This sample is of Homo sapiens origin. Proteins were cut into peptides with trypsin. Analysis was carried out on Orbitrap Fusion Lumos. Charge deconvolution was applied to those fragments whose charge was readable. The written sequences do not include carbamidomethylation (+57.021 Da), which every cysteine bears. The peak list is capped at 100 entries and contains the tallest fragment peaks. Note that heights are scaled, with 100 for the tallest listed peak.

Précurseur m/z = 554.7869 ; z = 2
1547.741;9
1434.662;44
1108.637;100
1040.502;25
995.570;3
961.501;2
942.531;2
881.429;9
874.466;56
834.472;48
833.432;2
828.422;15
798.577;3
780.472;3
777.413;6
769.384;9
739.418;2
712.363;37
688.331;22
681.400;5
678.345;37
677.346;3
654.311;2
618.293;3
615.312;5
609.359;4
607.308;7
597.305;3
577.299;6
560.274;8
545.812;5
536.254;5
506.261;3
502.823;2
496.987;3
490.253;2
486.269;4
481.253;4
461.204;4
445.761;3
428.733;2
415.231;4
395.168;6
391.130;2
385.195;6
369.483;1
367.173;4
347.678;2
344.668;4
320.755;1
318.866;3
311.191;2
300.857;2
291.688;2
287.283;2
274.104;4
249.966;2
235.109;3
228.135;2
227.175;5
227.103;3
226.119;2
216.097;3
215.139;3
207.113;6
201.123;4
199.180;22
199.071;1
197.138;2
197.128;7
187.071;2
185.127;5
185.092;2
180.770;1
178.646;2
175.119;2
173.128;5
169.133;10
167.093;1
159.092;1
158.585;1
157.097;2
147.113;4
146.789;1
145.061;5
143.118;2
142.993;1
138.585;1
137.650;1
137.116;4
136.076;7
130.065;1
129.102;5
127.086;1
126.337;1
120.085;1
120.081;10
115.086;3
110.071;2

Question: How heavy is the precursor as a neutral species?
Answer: 1107.559 Da; that is (m/z − 1.00728) times 2.

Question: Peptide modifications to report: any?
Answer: Yes, it is modified: a heavy SILAC label on R10.

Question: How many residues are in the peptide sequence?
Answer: Residues: 10.

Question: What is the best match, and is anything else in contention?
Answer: FSPVATASYR(+10.01) (near certain)

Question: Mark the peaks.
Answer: 185.13 -> y1; 506.26 -> y4; 607.31 -> y5; 678.35 -> y6; 777.41 -> y7; 874.47 -> y8; 961.50 -> y9; 481.25 -> y9^2; 235.11 -> b2; 428.73 -> y8-H2O^2; 207.11 -> a2; 120.08 -> imm. F; 136.08 -> imm. Y

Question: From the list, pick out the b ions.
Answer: b2.

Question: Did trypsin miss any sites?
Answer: No missed sites.

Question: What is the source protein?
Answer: DNA-directed RNA polymerases I and III subunit RPAC1 (POLR1C, O15160), residues 225 to 234.

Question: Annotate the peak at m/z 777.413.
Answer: m/z 777.413 represents y7, namely the last 7 residues (VATASYR), charge 1+.